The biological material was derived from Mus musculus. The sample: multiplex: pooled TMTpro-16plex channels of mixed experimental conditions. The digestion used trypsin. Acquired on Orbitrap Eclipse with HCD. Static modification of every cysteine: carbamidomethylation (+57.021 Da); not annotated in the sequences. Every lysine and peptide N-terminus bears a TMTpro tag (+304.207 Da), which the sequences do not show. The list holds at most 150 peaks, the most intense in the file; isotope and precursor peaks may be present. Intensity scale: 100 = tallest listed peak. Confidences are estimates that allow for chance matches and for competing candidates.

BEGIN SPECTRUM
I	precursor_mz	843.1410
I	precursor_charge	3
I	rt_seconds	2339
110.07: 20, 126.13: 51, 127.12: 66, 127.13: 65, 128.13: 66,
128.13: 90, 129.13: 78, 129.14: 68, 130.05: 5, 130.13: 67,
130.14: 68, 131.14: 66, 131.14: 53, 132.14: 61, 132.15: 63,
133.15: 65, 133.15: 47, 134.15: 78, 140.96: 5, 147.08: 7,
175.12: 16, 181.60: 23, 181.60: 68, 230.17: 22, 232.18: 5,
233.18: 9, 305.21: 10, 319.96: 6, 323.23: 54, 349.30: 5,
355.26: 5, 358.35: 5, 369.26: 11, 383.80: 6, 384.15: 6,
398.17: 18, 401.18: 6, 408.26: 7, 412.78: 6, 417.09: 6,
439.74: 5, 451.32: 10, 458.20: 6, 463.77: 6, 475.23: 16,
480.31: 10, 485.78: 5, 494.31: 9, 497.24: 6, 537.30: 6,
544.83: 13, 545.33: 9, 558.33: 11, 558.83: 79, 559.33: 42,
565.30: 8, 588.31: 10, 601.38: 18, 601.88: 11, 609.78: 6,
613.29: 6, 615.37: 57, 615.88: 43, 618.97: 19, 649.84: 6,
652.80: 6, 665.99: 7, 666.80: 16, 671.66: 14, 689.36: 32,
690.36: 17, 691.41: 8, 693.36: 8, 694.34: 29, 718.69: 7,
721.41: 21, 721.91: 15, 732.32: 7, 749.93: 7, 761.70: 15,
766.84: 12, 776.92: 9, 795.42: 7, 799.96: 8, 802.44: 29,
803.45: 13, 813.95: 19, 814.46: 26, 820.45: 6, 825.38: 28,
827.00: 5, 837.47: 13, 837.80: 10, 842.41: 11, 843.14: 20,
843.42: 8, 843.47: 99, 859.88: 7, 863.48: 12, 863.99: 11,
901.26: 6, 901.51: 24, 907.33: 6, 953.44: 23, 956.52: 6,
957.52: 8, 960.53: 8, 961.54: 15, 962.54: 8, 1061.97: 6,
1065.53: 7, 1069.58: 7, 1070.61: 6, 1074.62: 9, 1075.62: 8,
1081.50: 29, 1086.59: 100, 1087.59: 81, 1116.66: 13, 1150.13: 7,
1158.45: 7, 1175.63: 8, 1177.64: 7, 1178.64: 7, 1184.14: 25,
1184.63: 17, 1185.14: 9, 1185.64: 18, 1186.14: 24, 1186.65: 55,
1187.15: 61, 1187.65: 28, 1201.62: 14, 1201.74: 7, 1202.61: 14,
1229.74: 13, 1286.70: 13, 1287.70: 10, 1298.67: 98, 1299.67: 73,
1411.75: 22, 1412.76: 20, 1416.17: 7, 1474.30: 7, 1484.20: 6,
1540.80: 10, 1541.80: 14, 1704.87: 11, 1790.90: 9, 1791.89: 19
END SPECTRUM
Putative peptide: CLAAALIVLTESGRSAHQVAR
Probability: 60%
Measured neutral mass: 2526.401 Da
Peak labels:
  110.07 immonium H
  126.13 tag reporter
  127.12 tag reporter
  127.13 tag reporter
  128.13 tag reporter
  128.13 tag reporter
  129.13 tag reporter
  129.14 tag reporter
  130.13 tag reporter
  130.14 tag reporter
  131.14 tag reporter
  131.14 tag reporter
  132.14 tag reporter
  132.15 tag reporter
  133.15 tag reporter
  133.15 tag reporter
  134.15 tag reporter
  175.12 y1+
  305.21 tag ion
  649.84 y12++
  837.47 precursor-NH3+++
  837.80 precursor-NH3+++ isotope
  1116.66 b8+
  1229.74 b9+
  1298.67 y12+
  1299.67 y12+ isotope
  1411.75 y13+
  1412.76 y13+ isotope